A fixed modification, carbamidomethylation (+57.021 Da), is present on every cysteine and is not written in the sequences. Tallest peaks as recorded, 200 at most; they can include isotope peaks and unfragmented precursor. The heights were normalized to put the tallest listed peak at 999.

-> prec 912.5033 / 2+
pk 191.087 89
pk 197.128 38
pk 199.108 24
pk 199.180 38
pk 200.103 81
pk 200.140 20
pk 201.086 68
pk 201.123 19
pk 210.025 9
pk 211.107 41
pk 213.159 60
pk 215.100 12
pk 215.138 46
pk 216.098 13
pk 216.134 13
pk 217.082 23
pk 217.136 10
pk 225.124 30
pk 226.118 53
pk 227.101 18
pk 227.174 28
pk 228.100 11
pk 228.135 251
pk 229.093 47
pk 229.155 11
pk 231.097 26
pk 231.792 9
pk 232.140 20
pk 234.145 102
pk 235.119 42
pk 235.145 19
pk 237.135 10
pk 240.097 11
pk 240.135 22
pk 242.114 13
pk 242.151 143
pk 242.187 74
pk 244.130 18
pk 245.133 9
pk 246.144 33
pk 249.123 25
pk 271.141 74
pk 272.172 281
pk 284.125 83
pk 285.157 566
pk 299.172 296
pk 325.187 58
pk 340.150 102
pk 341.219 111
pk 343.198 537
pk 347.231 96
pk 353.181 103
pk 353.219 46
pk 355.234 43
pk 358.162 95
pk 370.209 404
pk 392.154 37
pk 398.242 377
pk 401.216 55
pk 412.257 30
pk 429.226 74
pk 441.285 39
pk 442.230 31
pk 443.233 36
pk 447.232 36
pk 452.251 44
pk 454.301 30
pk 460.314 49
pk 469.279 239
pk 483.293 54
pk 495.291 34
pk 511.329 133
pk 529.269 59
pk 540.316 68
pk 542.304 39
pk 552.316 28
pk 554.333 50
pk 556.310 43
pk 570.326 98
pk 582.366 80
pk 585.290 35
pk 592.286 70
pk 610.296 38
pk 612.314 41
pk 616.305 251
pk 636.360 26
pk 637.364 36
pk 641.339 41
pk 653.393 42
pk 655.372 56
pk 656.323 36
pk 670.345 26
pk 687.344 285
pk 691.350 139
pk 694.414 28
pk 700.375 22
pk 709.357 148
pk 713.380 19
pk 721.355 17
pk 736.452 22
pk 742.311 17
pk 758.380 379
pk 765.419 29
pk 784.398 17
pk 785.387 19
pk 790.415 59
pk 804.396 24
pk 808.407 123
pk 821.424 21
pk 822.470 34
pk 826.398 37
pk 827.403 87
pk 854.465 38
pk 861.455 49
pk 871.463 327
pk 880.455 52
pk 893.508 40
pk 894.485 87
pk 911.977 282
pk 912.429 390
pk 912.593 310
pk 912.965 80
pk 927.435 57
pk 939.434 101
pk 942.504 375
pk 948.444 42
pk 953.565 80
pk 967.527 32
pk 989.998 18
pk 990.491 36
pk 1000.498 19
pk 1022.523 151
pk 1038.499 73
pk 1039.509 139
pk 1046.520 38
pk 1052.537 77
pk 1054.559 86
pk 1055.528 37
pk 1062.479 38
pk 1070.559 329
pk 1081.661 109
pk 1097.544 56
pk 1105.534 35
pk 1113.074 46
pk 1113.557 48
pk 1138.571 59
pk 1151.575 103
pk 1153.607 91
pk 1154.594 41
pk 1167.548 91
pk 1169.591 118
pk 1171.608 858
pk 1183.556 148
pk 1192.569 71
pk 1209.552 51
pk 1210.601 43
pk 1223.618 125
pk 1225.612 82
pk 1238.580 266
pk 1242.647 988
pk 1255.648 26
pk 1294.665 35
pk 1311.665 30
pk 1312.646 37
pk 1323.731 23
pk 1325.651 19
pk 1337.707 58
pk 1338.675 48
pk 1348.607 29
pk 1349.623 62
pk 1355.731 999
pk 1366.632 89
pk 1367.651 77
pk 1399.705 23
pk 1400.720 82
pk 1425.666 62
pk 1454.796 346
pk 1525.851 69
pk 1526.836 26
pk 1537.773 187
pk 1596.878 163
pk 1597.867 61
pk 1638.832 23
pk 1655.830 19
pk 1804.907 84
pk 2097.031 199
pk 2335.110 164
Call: VQAAVIATQALAASQEPR [firm, 99%]
Modified residues: none | Molecular formula: C78H134N24O26 | Calculated monoisotopic mass: 1822.9901 Da | Mass error: +1.1 ppm | Explained intensity: 47% | Bonds covered: 15 of 17 | Precursor neutral mass: 1822.992 Da | Stretches of unproven order: V1-Q2, P17-R18
What each peak is: internal EP-CO at 199.108; internal QA at 200.103; a2 at 200.140; b2-NH3 at 211.107; internal VI at 213.159; internal SQ at 216.098; internal EP at 227.101; b2 at 228.135; internal AAV at 242.151; internal QAA at 271.141; y2 at 272.172; b3 at 299.172; internal LAAS at 343.198; b4-NH3 at 353.181; internal AAVI at 355.234; b4 at 370.209; y3 at 401.216; a5 at 441.285; b5-NH3 at 452.251; b5 at 469.279; y4 at 529.269; b6 at 582.366; y5 at 616.305; b7 at 653.393; y6 at 687.344; y7 at 758.380; y17-NH3 2+ at 854.465; y8 at 871.463; y9 at 942.504; y10 at 1070.559; y11-H2O at 1153.607; y11-NH3 at 1154.594; y11 at 1171.608; y12-NH3 at 1225.612; y12 at 1242.647; y13-H2O at 1337.707; y13 at 1355.731; y14 at 1454.796; y15 at 1525.851; y16 at 1596.878

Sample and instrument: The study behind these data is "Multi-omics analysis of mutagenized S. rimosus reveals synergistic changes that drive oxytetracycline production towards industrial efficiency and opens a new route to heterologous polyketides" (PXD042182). Species: Streptomyces rimosus subsp. rimosus. The sample: material: cells. Protease: trypsin. The spectra were recorded on Q Exactive HF. The peak lists were processed by MaxQuant, which moves fragments of known charge to their 1+ m/z.